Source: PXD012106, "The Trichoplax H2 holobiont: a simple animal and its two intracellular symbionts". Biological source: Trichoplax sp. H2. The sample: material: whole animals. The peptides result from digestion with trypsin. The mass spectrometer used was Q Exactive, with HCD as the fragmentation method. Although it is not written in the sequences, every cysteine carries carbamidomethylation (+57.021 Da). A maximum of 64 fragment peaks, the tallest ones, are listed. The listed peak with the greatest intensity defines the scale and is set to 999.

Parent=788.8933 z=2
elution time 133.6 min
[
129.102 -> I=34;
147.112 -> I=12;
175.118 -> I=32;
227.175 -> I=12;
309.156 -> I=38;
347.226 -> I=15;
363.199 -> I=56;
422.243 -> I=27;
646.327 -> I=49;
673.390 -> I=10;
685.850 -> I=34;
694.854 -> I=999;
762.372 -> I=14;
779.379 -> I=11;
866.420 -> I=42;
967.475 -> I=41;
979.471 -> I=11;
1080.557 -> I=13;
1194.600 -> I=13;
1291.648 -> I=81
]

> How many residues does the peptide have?
Peptide length = 15 residues.

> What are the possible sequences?
TSPPNLTSTSLDTSR
Probability: 99%

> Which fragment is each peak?
y1 175.118; internal-PPN 309.156; y3 363.199; internal-PPNL 422.243; y12(2+) 646.327; y13-H2O(2+) 685.850; y13(2+) 694.854; y7-NH3 762.372; y8 866.420; y9 967.475; y10 1080.557; y11 1194.600; y12 1291.648

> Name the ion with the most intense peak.
The identity of the m/z 694.854 peak is y13(2+): the last 13 residues (PPNLTSTSLDTSR), charge 2+.